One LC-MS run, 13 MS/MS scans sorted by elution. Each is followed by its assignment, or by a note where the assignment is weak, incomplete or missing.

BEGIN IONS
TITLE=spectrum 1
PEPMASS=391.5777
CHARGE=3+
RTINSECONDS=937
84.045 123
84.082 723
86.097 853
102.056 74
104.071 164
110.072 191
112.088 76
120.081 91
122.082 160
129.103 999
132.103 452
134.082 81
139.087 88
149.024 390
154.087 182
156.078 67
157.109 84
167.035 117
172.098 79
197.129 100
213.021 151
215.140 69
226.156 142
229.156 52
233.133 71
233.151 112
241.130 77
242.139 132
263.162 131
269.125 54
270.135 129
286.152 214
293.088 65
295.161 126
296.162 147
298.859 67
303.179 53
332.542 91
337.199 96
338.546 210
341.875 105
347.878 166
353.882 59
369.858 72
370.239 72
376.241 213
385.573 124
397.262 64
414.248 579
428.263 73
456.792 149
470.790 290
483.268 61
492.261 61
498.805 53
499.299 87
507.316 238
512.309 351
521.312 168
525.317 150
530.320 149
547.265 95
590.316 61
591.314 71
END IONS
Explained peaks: L/I immonium at 86.097; K-NH3 immonium at 84.082; b3 at 414.248; y1 at 132.103; b8-H2O²⁺ at 512.309; b7²⁺ at 470.790; b2 at 286.152; b8²⁺ at 521.312; precursor-H2O³⁺ at 385.573; E-H2O immonium at 84.045; y2 at 233.151; R-NH3 immonium at 112.088; E immonium at 102.056; y2-H2O at 215.140; b6-H2O²⁺ at 397.262; b2-NH3 at 269.125
Top candidate: REKRKLETL
Conf.: 80%
Alternative assignments: other (confidence 20%)

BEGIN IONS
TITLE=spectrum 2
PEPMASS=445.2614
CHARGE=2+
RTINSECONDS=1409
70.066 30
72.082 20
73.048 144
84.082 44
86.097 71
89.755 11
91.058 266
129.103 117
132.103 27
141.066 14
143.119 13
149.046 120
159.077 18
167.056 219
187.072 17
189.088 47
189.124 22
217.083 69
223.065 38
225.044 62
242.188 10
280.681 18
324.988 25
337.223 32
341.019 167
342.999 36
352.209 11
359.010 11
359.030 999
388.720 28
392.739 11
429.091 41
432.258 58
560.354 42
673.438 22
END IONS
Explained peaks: L/I immonium at 86.097; b2 at 217.083; y4 at 432.258; a2 at 189.088; K-NH3 immonium at 84.082; y5 at 560.354; y6²⁺ at 337.223; y1 at 132.103; y6 at 673.438; y5²⁺ at 280.681; y7-H2O²⁺ at 392.739
Top candidate: SELKSGRL
Conf.: 80%
Alternative assignments: other (confidence 20%)

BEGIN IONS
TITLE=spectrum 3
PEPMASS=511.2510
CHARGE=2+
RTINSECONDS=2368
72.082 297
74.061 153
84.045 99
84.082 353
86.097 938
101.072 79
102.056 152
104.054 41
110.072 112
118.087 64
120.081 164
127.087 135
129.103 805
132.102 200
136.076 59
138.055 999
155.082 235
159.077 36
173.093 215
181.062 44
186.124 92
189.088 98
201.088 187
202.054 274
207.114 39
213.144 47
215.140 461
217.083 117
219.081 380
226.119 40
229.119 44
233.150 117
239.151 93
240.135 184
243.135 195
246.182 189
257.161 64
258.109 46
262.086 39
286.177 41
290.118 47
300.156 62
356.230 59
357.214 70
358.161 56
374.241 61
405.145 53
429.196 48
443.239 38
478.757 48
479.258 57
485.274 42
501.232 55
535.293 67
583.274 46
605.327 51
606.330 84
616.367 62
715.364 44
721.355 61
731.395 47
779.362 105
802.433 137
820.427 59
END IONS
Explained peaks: L/I immonium at 86.097; a2 at 215.140; K-NH3 immonium at 84.082; y1 at 132.102; b2 at 243.135; E immonium at 102.056; y7 at 779.362; E-H2O immonium at 84.045; y5 at 535.293; internal GKA at 257.161; b3 at 358.161; y7-CH4SO at 715.364; y3-CH4SO at 286.177; M immonium at 104.054
Top candidate: LEDEGKAM[Oxidation]L
Conf.: 40%
Alternative assignments: other (confidence 60%)

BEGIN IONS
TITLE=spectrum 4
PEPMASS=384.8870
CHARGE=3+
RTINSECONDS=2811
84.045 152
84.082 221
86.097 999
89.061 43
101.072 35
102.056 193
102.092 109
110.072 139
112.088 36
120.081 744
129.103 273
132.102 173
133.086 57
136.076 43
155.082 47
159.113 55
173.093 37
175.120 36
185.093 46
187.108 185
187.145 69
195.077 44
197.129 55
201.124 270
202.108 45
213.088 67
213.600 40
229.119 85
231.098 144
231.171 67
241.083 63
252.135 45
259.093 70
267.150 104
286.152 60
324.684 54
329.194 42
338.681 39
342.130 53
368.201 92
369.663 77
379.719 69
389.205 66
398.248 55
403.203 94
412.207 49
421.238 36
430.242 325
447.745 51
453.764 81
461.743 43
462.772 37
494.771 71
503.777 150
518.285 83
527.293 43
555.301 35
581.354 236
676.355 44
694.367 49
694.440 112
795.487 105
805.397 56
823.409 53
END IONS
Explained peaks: L/I immonium at 86.097; a2 at 201.124; y5 at 581.354; E immonium at 102.056; y1 at 132.102; E-H2O immonium at 84.045; H immonium at 110.072; y6 at 694.440; y7 at 795.487; b2 at 229.119; y9-H2O²⁺ at 518.285; y8-H2O²⁺ at 453.764; y2 at 231.171; y7²⁺ at 398.248; b8²⁺ at 461.743; y9²⁺ at 527.293; y8²⁺ at 462.772; R-NH3 immonium at 112.088
Top candidate: VEETIGRHVL
Conf.: 98%

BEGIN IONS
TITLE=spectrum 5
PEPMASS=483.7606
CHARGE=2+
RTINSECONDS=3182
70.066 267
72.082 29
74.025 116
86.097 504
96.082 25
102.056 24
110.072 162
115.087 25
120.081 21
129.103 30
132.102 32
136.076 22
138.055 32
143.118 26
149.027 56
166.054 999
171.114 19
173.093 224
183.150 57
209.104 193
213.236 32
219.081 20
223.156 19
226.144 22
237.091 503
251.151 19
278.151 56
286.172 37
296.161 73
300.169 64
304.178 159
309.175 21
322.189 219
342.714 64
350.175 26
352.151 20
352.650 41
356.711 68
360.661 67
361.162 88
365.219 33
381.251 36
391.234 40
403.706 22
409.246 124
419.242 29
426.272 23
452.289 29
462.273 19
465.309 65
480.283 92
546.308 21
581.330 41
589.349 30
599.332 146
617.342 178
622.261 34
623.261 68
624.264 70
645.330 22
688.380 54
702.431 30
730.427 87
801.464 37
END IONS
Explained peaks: y1 at 166.054; L/I immonium at 86.097; y2 at 237.091; P immonium at 70.066; y2-CH4SO at 173.093; b3 at 322.189; b2 at 209.104; b6 at 617.342; H immonium at 110.072; b3-H2O at 304.178; b6-H2O at 599.332; internal IPPT at 409.246; internal PPTLA at 480.283; b7 at 730.427; internal PPT at 296.161; b7-H2O²⁺ at 356.711; b6-H2O²⁺ at 300.169; internal PPT-H2O at 278.151; y6-CH4SO at 581.330; b8 at 801.464; a6 at 589.349; a7 at 702.431; b4 at 419.242; y3 at 350.175; y1-CH4SO at 102.056; y6 at 645.330; b6²⁺ at 309.175; y2-H2O at 219.081
Top candidate: HAIPPTLAM[Oxidation]
Conf.: 95%

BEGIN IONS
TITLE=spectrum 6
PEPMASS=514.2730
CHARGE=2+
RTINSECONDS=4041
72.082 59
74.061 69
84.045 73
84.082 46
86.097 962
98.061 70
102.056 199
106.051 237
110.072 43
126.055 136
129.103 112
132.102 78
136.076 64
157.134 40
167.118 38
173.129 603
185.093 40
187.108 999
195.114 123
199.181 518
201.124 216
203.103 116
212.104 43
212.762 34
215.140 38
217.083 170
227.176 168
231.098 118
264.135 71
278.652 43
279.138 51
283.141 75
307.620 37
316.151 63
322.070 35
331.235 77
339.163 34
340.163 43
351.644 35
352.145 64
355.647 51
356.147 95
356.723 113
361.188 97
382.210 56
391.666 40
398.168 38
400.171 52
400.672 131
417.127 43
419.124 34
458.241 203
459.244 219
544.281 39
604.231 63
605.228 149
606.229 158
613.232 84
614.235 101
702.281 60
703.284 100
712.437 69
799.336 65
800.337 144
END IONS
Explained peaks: nothing assigned
Top candidate: no peptide assigned

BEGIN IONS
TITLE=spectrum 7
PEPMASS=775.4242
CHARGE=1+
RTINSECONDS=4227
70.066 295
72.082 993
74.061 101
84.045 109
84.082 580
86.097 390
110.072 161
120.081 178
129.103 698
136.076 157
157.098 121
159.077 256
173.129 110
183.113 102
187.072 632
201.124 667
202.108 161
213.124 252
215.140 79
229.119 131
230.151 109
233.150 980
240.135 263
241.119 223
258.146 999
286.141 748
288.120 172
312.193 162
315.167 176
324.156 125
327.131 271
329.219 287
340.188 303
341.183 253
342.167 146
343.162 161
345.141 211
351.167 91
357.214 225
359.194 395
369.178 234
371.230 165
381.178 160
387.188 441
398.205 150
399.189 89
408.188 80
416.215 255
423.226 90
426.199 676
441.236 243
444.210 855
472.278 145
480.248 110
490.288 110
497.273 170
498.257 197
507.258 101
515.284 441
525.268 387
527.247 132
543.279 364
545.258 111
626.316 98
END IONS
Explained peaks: a3 at 258.146; V immonium at 72.082; y2 at 233.150; b5 at 444.210; b3 at 286.141; internal GV-CO at 129.103; b5-H2O at 426.199; internal VT at 201.124; b2 at 187.072; a6 at 515.284; b4 at 387.188; a4 at 359.194; L/I immonium at 86.097; b6-H2O at 525.268; b6 at 543.279; a2 at 159.077; a5 at 416.215; b4-H2O at 369.178; internal VTGV at 357.214; y4-H2O at 371.230; y5-H2O at 472.278; internal EV at 229.119; internal GV at 157.098; internal VT-CO at 173.129; y5 at 490.288; E-H2O immonium at 84.045; internal VT-H2O at 183.113; T immonium at 74.061; b7-H2O at 626.316; y2-H2O at 215.140
Top candidate: GEVTGVTL
Conf.: 85%
Alternative assignments: other (confidence 15%)

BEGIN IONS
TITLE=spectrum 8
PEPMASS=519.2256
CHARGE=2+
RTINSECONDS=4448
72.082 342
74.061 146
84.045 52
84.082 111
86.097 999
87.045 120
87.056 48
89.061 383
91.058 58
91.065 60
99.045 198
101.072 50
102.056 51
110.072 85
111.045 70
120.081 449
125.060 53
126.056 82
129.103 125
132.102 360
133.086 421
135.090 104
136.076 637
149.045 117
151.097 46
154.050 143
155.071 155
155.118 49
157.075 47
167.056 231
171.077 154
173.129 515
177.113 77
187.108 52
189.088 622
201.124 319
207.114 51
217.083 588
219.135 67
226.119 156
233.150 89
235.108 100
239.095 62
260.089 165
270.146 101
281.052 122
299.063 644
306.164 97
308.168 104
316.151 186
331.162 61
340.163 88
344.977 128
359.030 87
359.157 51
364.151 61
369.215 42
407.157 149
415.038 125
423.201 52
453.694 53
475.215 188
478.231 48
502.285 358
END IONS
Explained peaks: nothing assigned
Top candidate: no peptide assigned

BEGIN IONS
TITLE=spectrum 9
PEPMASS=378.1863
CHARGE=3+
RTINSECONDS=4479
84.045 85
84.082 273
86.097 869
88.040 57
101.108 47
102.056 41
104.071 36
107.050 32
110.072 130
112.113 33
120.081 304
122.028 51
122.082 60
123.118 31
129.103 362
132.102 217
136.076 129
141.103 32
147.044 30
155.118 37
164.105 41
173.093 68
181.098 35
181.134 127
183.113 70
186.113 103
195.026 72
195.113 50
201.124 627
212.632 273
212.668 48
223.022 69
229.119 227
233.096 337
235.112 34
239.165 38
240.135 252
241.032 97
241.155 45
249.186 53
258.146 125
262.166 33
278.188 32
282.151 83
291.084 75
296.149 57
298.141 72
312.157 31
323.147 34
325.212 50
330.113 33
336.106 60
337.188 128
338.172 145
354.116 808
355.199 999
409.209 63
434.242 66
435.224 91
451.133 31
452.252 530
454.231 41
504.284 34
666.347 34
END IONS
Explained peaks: nothing assigned
Top candidate: unassigned

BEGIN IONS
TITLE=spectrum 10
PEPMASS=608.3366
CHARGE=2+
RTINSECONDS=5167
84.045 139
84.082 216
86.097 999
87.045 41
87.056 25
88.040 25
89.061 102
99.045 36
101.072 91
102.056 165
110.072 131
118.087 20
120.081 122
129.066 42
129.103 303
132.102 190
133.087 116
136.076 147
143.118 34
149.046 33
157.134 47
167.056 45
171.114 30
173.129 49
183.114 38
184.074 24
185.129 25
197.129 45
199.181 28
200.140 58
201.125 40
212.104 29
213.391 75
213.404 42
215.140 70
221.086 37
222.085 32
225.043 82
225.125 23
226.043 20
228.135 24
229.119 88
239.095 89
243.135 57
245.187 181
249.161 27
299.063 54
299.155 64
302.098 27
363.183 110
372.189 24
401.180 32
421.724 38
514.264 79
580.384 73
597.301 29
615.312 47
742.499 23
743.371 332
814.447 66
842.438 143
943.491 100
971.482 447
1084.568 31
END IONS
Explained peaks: L/I immonium at 86.097; b8 at 971.482; b6 at 743.371; y1 at 132.102; y2 at 245.187; E immonium at 102.056; b7 at 842.438; E-H2O immonium at 84.045; b6-H2O²⁺ at 363.183; a8 at 943.491; Q immonium at 101.072; internal DL at 229.119; b4 at 514.264; internal LT at 215.140; a7 at 814.447; b5-H2O²⁺ at 299.155; internal QV-CO at 200.140; internal EL at 243.135; b5 at 615.312; internal LT-H2O at 197.129; internal DL-CO at 201.125; b7²⁺ at 421.724; b3 at 401.180; b9 at 1084.568; b5-H2O at 597.301; D immonium at 88.040; internal QV at 228.135; b6²⁺ at 372.189; internal EL-H2O at 225.125
Top candidate: REDLTQVELL
Conf.: 98%

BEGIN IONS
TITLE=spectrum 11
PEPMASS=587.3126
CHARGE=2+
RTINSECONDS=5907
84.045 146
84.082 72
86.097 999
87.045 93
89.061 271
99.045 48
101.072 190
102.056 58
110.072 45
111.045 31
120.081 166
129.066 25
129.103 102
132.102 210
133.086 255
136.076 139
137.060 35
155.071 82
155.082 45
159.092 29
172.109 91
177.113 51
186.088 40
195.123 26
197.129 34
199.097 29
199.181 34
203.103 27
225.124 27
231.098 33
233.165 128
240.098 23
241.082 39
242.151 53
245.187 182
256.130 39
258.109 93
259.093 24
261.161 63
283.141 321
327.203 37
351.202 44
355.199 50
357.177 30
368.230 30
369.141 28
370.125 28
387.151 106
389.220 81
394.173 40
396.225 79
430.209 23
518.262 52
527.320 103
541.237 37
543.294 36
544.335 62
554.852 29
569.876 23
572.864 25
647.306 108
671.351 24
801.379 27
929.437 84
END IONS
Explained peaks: L/I immonium at 86.097; internal PGQ at 283.141; y1 at 132.102; Q immonium at 101.072; y2 at 245.187; F immonium at 120.081; E-H2O immonium at 84.045; a2 at 233.165; b5 at 647.306; internal QEE at 387.151; y5 at 527.320; b8 at 929.437; b3 at 389.220; internal PGQL at 396.225; b2 at 261.161; E immonium at 102.056; b4 at 518.262; internal QEE-H2O at 369.141; b7 at 801.379
Top candidate: FLQEEPGQLL
Conf.: 95%

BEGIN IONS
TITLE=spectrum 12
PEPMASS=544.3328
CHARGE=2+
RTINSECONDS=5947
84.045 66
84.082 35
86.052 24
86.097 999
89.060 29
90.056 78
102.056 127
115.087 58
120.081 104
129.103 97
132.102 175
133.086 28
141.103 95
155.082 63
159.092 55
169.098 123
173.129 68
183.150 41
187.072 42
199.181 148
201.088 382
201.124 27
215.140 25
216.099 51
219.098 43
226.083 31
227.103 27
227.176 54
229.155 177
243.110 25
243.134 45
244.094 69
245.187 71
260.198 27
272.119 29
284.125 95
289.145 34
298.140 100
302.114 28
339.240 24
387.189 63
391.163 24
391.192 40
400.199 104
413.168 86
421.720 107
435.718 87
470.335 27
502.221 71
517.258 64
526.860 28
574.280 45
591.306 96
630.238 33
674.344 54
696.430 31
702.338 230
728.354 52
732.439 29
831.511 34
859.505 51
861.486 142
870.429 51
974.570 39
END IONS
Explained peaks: L/I immonium at 86.097; y2 at 229.155; y1 at 132.102; a2 at 199.181; y7 at 861.486; E immonium at 102.056; F immonium at 120.081; E-H2O immonium at 84.045; b2 at 227.176; b7 at 859.505; y8 at 974.570; a7 at 831.511; y6 at 732.439
Top candidate: LLETVRFPL
Conf.: 60%
Alternative assignments: ILFSIREPI (confidence 15%); other (confidence 25%)
More than one peptide fits the precursor and some of the fragments.

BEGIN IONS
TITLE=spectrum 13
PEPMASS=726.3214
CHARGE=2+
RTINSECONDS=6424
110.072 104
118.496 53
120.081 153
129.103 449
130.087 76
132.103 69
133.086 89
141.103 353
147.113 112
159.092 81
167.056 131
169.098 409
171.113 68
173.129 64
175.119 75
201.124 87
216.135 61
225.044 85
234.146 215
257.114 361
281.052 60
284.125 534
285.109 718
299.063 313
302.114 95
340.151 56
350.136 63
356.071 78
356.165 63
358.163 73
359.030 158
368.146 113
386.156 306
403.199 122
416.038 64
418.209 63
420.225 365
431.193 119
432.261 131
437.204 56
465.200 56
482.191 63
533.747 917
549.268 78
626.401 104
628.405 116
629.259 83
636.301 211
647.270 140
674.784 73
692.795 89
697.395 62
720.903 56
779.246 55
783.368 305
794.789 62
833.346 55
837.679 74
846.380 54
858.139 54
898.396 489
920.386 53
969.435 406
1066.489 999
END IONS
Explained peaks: nothing assigned
Top candidate: no confident match

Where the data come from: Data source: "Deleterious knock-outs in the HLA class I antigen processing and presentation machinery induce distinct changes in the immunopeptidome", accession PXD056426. Organism(s): Homo sapiens. The study examines how knocking out single genes of the HLA class I antigen processing and presentation machinery (B2M, TAP1, TAP2, TAPBP, IRF2, PDIA3, ERAP1, GANAB, SPPL3, CANX, CALR) in isogenic HAP1 cells changes the presented immunopeptidome compared with wild type cells. Three biological replicates per clone were immunoprecipitated for HLA-I peptides and measured by DDA and DIA, alongside shotgun proteomics. The sample: strain: HAP1; material: cultured cells; extract: HLA class I immunopeptides (W6/32 immunoprecipitation). Which protease was used? None; the peptides were measured undigested. The peptide ions were fragmented by HCD; the mass spectrometer was Q Exactive HF.